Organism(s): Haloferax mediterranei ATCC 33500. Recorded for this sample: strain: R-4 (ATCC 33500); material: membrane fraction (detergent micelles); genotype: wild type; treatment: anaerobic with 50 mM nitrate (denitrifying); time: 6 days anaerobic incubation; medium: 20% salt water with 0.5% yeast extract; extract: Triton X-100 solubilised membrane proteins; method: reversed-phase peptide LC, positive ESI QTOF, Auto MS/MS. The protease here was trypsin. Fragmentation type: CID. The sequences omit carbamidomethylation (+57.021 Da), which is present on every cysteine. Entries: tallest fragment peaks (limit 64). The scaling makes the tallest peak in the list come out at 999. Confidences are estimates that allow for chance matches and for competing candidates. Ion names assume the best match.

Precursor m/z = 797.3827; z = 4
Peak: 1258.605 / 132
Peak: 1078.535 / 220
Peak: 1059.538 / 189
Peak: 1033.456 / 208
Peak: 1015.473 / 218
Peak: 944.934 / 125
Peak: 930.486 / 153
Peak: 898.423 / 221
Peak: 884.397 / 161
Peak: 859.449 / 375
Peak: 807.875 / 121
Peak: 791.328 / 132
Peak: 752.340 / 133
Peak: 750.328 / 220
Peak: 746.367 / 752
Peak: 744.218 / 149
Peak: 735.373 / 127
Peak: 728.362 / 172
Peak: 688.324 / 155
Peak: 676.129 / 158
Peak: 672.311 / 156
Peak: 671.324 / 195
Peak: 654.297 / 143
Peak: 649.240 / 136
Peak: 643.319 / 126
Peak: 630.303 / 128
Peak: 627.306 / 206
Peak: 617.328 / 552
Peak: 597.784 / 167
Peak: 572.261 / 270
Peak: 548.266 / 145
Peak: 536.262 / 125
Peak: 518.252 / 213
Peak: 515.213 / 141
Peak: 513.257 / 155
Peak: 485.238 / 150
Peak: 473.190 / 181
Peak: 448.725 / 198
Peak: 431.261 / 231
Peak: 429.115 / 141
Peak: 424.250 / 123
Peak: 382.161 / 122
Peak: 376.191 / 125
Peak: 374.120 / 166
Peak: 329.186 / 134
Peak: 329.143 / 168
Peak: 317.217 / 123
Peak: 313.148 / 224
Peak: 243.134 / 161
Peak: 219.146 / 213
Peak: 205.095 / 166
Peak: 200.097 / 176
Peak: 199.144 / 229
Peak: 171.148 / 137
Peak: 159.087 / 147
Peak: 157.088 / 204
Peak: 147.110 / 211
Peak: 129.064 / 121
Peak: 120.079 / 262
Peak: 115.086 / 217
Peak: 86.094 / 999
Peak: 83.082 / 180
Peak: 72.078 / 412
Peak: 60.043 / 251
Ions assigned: 147.110 (y1) | 317.217 (y3) | 431.261 (y4) | 617.328 (y6) | 746.367 (y7) | 859.449 (y8) | 930.486 (y9) | 1059.538 (y10) | 199.144 (b2) | 572.261 (b5) | 671.324 (b6) | 1258.605 (b12) | 728.362 (y7-H2O) | 1015.473 (b10-H2O) | 171.148 (a2) | 313.148 (SPQ internal) | 329.143 (AGAE internal) | 374.120 (DEE internal) | 473.190 (VDEE internal) | 86.094 (L/I immonium) | 120.079 (F immonium)
Likeliest peptide: VVDEEVGFASPQSDQLAGVAGAEAIEGENAVK
ID confidence: 0.90
Mass error: -10.9 ppm
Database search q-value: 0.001
From protein: ABC-type dipeptide/oligopeptide/nickel transport system, substrate binding protein (dppA, I3R7C1)
Position in protein: 150-181
Protein's organism: Haloferax mediterranei
Observed mass: 3185.502 Da